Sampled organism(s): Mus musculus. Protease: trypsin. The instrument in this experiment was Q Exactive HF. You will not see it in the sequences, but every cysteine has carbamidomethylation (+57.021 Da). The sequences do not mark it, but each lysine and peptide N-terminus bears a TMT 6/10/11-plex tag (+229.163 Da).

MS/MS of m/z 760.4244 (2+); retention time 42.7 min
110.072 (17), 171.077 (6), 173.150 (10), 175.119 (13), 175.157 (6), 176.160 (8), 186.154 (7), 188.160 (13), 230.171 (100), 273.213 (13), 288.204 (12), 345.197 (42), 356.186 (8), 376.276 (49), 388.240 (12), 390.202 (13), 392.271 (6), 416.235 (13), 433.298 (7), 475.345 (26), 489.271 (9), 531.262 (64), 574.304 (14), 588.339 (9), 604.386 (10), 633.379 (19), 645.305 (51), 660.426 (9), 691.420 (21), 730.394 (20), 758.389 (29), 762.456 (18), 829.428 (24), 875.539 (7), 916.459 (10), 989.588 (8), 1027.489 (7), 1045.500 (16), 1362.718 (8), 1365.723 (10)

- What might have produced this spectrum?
  DAN[+0.9840]NLASEVK [secure, 99%]

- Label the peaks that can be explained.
  - 376.276: y1
- 475.345: y2
- 604.386: y3
- 691.420: y4
- 762.456: y5
- 875.539: y6
- 989.588: y7
- 345.197: b1
- 416.235: b2
- 531.262: b3
- 645.305: b4
- 758.389: b5
- 829.428: b6
- 916.459: b7
- 1045.500: b8
- 1027.489: b8-H2O
- 388.240: a2
- 730.394: a5
- 230.171: tag ion